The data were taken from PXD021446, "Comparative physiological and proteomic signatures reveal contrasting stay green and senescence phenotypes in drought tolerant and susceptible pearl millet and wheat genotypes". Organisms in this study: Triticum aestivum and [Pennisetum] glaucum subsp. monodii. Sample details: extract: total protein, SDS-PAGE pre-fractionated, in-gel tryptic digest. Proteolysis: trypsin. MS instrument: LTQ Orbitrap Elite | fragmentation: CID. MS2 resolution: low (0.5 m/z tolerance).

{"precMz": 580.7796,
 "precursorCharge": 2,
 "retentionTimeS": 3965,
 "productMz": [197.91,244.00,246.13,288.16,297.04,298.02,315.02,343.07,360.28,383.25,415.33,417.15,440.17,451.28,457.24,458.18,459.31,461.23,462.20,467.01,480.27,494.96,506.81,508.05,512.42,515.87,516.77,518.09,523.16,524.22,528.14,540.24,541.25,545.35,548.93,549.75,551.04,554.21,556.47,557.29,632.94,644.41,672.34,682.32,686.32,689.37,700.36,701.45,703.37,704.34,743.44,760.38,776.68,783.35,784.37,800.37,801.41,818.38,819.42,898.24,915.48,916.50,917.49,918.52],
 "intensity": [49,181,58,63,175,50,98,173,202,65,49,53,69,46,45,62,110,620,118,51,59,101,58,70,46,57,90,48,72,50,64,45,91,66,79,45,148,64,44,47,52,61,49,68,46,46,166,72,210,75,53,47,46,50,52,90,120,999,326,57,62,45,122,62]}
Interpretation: GDAVDELTNAR - 99%
Formula: C46H77N15O20; Monoisotopic mass: 1159.5469 Da; Precursor mass error: -2.0 ppm; Matched intensity: 65%; Bond coverage: 7 of 10; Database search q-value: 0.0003; Precursor neutral mass: 1159.545 Da
Identified fragments:
ion	m/z
y7	818.38
y4	461.23
y7 iso1	819.42
y6	703.37
y3	360.28
b3	244.00
b4	343.07
b7	700.36
y8	917.49
b8	801.41
y4 iso1	462.20
y8^2	459.31
y9^2	494.96
y7-H2O	800.37
y6 iso1	704.34
b7 iso1	701.45
b5-H2O	440.17
b7-H2O	682.32
b5	458.18
b9	915.48
y8 iso1	918.52
y2	246.13
b8-H2O	783.35
a7	672.34
y5-NH3	557.29
y6-NH3	686.32
b9 iso1	916.50